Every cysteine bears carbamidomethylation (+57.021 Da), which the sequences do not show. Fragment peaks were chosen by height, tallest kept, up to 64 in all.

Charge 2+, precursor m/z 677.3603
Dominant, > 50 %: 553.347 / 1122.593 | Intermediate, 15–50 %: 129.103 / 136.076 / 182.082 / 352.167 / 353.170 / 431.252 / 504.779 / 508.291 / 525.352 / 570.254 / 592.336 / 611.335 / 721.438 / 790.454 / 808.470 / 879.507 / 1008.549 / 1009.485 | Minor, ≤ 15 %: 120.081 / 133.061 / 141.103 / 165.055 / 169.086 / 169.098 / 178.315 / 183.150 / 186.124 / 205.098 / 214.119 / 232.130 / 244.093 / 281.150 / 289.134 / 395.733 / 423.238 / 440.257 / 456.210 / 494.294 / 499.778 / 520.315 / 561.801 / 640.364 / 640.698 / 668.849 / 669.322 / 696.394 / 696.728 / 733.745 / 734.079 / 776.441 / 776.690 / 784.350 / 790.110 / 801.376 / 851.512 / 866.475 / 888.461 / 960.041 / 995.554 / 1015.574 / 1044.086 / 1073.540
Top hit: RPSLVPASAENVN
Probability: 99%
Mods: none
Molecular formula: C57H96N18O20
Precursor mass error: +0.9 ppm
Intensity explained: 54%
Bonds covered: 7 of 12
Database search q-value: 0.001
From protein: Inter-alpha-trypsin inhibitor heavy chain H4 (ITIH4, Q14624)
Peptide ends: one end was not made by the enzyme
Order not fixed by the main ion series: R1-V5, P6-A7
Annotated peaks:
- y1 +N, 133.06
- y2 +V, 232.13
- y8, 801.38
- b5, 553.35
- b7 +PA, 721.44
- b8 +S, 808.47
- b9 +A, 879.51
- b9(2+), 440.26
- b10 +E, 1008.55
- b10(2+), 504.78
- b11 +N, 1122.59
- b11(2+), 561.80
- b12(2+) +V, 611.34
- y2-18, 214.12
- y8-17, 784.35
- b8-18, 790.45
- b8-18(2+), 395.73
- b9-18(2+), 431.25
- a5, 525.35
- a9, 851.51
- parent-17(2+), 668.85
- internal PA-28, 141.10
- internal PA, 169.10
- internal EN, 244.09
- internal PASAE, 456.21
- internal PASAEN, 570.25

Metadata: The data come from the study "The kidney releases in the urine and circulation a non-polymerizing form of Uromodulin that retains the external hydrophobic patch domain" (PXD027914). The sample was prepared from Homo sapiens. Sample details: method: Orbitrap Fusion Lumos, chymotrypsin digest, EThcD. The protease used was chymotrypsin. Fragmentation: HCD.